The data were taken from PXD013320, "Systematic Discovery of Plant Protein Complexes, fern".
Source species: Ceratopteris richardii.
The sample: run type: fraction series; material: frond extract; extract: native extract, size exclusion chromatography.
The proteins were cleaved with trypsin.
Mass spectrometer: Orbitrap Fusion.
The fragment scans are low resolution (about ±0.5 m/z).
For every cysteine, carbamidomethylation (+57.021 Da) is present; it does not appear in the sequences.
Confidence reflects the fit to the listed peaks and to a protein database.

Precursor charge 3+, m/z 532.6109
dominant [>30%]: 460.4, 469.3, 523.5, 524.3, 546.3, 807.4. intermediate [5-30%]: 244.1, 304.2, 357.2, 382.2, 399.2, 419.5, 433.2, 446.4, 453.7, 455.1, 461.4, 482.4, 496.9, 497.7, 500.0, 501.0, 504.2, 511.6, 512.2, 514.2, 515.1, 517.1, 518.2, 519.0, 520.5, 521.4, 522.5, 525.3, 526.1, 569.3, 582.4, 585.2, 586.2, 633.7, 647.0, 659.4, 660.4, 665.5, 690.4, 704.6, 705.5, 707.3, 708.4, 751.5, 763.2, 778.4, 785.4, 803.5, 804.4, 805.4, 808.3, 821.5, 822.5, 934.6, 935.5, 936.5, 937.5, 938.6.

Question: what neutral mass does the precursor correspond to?
Evaluating 3 × (m/z − 1.00728) gives 1594.811 Da.

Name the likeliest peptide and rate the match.
WLHSGQEVILEER (confident, 99%)

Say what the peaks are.
| m/z | ion |
|---|---|
| 304.2 | y_2 |
| 433.2 | y_3 |
| 546.3 | y_4 |
| 659.4 | y_5 |
| 705.5 | y_12 2+ |
| 937.5 | b_8 |
| 469.3 | b_8 2+ |
| 526.1 | b_9 2+ |
| 582.4 | b_10 2+ |
| 647.0 | b_11 2+ |
| 460.4 | b_8-H2O 2+ |
| 660.4 | y_5 isotope |
| 938.6 | b_8 isotope |